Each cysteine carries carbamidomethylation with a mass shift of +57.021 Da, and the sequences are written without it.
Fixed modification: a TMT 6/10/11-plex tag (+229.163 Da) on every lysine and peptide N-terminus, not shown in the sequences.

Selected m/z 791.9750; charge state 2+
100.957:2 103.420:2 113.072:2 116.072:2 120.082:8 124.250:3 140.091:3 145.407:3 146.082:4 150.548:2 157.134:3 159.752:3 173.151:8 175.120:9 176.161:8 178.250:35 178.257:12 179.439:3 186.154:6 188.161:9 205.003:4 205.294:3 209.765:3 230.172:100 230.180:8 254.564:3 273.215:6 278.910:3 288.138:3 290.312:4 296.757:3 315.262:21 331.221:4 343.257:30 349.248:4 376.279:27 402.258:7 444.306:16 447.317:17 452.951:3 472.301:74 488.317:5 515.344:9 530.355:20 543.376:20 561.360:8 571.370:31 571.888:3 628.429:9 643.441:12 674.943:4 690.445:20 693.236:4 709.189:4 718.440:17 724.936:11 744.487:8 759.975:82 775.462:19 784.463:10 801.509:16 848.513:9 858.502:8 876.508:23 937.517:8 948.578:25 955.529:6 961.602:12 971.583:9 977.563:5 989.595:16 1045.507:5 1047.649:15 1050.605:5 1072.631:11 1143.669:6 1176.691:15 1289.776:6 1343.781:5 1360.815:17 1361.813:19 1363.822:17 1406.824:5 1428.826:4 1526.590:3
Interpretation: LEVFGTLM(+15.99)AK
How sure: 0.99
Runners-up: none in contention
Modifications: oxidation on M8; Formula: C67[13C]8H125N13[15N]2O19S; Calculated monoisotopic mass: 1581.9206 Da; Explained intensity: 66%; Backbone bonds with an ion: 9 of 9; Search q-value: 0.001; From protein: Dihydropteroate synthase DHPS (Dhaf_4612, B8FXL2); Order taken from the database: none
Annotation:
376.279,y1
447.317,y2
343.257,b1
472.301,b2
571.370,b3
718.440,b4
775.462,b5
876.508,b6
989.595,b7
530.355,y3-CH4SO
643.441,y4-CH4SO
744.487,y5-CH4SO
801.509,y6-CH4SO
948.578,y7-CH4SO
1047.649,y8-CH4SO
1176.691,y9-CH4SO
858.502,b6-H2O
971.583,b7-H2O
1072.631,b8-CH4SO
1143.669,b9-CH4SO
315.262,a1
444.306,a2
543.376,a3
690.445,a4
848.513,a6
961.602,a7
759.975,p-CH4SO^2+
120.082,imm(F)
230.172,cleaved tag

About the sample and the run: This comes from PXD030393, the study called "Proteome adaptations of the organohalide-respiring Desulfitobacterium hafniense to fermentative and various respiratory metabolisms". Biological source: Desulfitobacterium hafniense DCB-2. Experimental condition: strain: DCB-2; material: cells; extract: OFF-Gel peptide fraction; fraction: 07. Protein cleavage by trypsin. The measurements used Orbitrap Fusion Lumos as the mass spectrometer and HCD for fragmentation.